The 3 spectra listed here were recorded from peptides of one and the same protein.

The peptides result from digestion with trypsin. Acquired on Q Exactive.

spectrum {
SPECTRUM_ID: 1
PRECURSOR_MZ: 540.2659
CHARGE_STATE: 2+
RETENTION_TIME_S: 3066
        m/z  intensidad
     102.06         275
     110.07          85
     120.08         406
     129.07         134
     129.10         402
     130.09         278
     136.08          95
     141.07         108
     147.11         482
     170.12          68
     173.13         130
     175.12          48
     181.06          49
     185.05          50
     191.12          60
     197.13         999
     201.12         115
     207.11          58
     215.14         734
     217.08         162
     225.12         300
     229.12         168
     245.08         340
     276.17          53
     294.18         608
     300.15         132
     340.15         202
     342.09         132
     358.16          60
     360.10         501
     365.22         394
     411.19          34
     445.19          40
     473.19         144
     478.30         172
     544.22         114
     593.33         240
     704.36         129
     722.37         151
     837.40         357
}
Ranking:
#1 ELDEDLAFK, very strong
Fragment annotation: a2 215.14, y2 294.18, int DED 360.10, y1 147.11, Imm-F 120.08, y1-H2O 129.10, y3 365.22, y7 837.40, int DE 245.08, b2-H2O 225.12, y1-NH3 130.09, a1 102.06, y5 593.33, b3-H2O 340.15, y4 478.30, int LD 229.12, int DE-CO 217.08, y6 722.37, int LDED 473.19, int DLA 300.15, int DED-H2O 342.09, y6-H2O 704.36, int LD-CO 201.12, b3 358.16, y2-H2O 276.17

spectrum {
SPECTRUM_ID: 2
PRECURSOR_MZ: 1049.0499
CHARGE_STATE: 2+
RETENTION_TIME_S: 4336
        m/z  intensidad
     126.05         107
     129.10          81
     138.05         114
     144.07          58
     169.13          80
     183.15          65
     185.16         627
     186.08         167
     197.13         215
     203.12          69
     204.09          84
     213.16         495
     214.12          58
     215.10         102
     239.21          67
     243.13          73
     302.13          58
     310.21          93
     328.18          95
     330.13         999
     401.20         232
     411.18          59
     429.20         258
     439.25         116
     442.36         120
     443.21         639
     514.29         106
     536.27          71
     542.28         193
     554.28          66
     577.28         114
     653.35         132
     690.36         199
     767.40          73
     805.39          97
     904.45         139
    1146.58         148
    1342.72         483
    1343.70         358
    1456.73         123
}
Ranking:
#1 IVDDVVNPVLEVDIEEATK, very strong
Fragment annotation: int VDD 330.13, b4 443.21, a2 185.16, b2 213.16, y12 1342.72, int VDDV 429.20, int PV 197.13, y6 690.36, b5 542.28, y10 1146.58, y8 904.45, int PVLEVD 653.35, y13 1456.73, int PVLE 439.25, y5 577.28, int VD 215.10, y7 805.39, b3 328.18, int PVL 310.21, y1-H2O 129.10, int PV-CO 169.13, int LE 243.13, int EAT 302.13, int VN 214.12

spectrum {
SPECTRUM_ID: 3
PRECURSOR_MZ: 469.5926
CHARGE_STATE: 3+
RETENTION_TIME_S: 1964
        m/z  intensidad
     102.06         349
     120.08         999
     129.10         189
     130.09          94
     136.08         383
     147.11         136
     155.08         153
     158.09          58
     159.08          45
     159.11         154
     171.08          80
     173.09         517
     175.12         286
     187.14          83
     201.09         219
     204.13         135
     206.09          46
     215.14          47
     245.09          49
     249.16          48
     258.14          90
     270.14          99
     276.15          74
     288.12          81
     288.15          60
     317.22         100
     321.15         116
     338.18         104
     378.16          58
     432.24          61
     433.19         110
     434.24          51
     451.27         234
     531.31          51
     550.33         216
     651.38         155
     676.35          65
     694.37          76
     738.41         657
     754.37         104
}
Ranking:
#1 KKNDNIYVDLGK, very strong
Fragment annotation: Imm-Y 136.08, b2++ 129.10, y3++ 159.11, y1 147.11, y2 204.13, y3 317.22, y1-NH3 130.09, y6 694.37, y4 432.24, int YVD 378.16, y5 531.31

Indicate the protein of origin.
Transcription termination/antitermination protein NusA (nusA, A0AA87TFX8, Treponema medium).

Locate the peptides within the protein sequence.
ELDEDLAFK (17-25), IVDDVVNPVLEVDIEEATK (62-80), KKNDNIYVDLGK (143-154).

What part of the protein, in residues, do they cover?
The covered part amounts to 40 of 485 residues (8%).